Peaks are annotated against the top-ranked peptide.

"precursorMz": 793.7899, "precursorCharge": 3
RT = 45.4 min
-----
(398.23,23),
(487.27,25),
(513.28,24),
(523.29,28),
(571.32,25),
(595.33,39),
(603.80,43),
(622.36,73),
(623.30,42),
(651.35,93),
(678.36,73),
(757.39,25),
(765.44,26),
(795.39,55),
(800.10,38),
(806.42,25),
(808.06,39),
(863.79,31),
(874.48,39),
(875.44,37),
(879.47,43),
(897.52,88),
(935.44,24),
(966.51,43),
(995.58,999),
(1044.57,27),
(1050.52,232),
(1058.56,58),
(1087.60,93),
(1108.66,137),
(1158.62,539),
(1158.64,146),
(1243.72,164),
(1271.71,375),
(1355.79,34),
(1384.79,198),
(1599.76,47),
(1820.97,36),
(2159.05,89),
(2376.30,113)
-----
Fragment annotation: 487.27 -> b10++, 623.30 -> int PPEDAL, 678.36 -> b7, 874.48 -> b9, 995.58 -> y9, 1108.66 -> y10, 1158.62 -> b13, 1243.72 -> a14, 1271.71 -> b14, 1384.79 -> b15
Likeliest peptide: AEGLGHIPVVAGGIIPPEDALILK
Match probability: 90%
Close rivals: none in contention
Formula: C110H183N27O31 | Monoisotopic mass: 2378.3573 Da | Share of listed intensity explained: 60% | Cleavages seen: 6 of 23 | Protein match: Methylmalonyl-CoA mutase MeaA-like protein (CCNA_03177, A0A0H3CCK3) | Location: 605-628 | Taxon: Caulobacter vibrioides | Measured neutral mass: 2378.348 Da | Stretches of unproven order: A1-I7, P8-V9, A11-G13, P16-K24

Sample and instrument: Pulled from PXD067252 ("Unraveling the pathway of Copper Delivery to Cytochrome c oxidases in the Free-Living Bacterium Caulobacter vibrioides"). organism=Caulobacter vibrioides NA1000. Sample conditions: strain: NA1000; material: whole cells. Proteins were cut into peptides with trypsin. These spectra were measured on timsTOF Pro.